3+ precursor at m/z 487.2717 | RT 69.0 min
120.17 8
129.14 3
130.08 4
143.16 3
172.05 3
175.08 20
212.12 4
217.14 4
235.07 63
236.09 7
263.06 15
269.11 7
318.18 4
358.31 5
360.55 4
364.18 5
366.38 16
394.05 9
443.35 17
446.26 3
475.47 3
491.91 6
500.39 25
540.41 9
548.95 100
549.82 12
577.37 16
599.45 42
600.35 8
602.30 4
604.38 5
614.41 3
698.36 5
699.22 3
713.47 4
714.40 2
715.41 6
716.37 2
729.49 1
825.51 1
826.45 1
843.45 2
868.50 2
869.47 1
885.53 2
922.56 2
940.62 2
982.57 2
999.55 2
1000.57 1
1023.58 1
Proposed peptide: DFTPNGIIASLRR
Estimated confidence: 0.99
PTMs: none | Theoretical neutral mass: 1458.7943 Da | Precursor error: -0.7 ppm | Cleavages seen: 7 of 12 | Species: Xenopus laevis | Neutral mass: 1458.793 Da
Fragment matches: 175.08 is y(1)+, 602.30 is y(5)+, 715.41 is y(6)+, 358.31 is y(6)++, 885.53 is y(8)+, 443.35 is y(8)++, 999.55 is y(9)+, 500.39 is y(9)++, 548.95 is y(10)++, 366.38 is y(10)+++, 599.45 is y(11)++, 263.06 is b(2)+, 698.36 is y(6)-NH3+, 868.50 is y(8)-NH3+, 394.05 is y(11)-H2O+++, 235.07 is a(2)+, 120.17 is immonium F, 716.37 is y(6)+ isotope, 869.47 is y(8)-NH3+ isotope, 1000.57 is y(9)+ isotope

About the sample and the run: Origin (species): Xenopus laevis. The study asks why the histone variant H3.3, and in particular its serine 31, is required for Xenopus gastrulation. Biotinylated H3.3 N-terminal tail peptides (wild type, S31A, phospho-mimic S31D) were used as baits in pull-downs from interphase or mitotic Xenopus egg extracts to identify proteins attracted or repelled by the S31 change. The sample: material: egg extract; extract: biotinylated H3.3 N-terminal tail peptide pull-down, streptavidin beads. The proteins had been digested by trypsin. Recorded with HCD fragmentation (instrument: Orbitrap Fusion). Expect fragment mass errors of up to 0.5 m/z.